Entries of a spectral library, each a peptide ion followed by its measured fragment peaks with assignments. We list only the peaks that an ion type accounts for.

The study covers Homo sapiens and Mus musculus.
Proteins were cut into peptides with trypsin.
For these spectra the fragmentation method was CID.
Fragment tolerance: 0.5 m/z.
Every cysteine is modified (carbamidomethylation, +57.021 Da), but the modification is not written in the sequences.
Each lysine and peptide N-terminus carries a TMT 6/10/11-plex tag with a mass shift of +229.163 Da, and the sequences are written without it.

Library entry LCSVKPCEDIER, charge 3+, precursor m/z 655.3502
```
343.11 = 0.04 (b1)
417.07 = 0.18 (y3)
418.13 = 0.07 (y3 isotope)
488.36 = 0.10 (y10^3)
523.98 = 0.31 (b5^2)
532.31 = 0.04 (y4)
590.31 = 0.03 (b3)
638.33 = 0.06 (y8^2)
643.40 = 0.08 (y5-18 or b7-18^2)
649.56 = 0.10 (precursor-18^3)
689.24 = 0.03 (b4)
716.97 = 0.10 (b8^2)
731.52 = 0.03 (y10^2)
774.52 = 1.00 (b9^2)
811.22 = 0.12 (y11^2)
830.85 = 0.09 (b10^2)
895.85 = 0.18 (b11^2)
918.33 = 0.12 (y7)
919.31 = 0.05 (y7 isotope)
```
ID confidence: confident

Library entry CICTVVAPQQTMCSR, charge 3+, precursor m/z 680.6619
```
421.95 = 0.08 (y3)
432.22 = 0.30 (b5^2)
481.68 = 1.00 (b6^2)
495.19 = 0.12 (y8-18^2)
504.25 = 0.87 (y8^2)
517.21 = 0.63 (b7^2)
539.75 = 0.52 (y9^2)
552.97 = 0.12 (y4)
588.99 = 0.12 (y10^2)
654.16 = 0.04 (y5)
744.31 = 0.09 (b11^2)
746.18 = 0.05 (b4-18)
782.10 = 0.08 (y6)
801.20 = 0.08 (b12-18^2 or b12-17^2)
845.18 = 0.03 (b5-18)
863.28 = 0.30 (b5)
864.47 = 0.09 (b5 isotope)
962.40 = 0.20 (b6)
963.49 = 0.12 (b6 isotope)
1007.31 = 0.64 (y8)
1008.30 = 0.24 (y8 isotope)
1033.34 = 0.40 (b7)
1034.50 = 0.20 (b7 isotope)
1078.23 = 0.22 (y9)
1079.08 = 0.15 (y9 isotope)
1177.32 = 0.09 (y10)
1178.29 = 0.04 (y10 isotope)
```
ID confidence: confident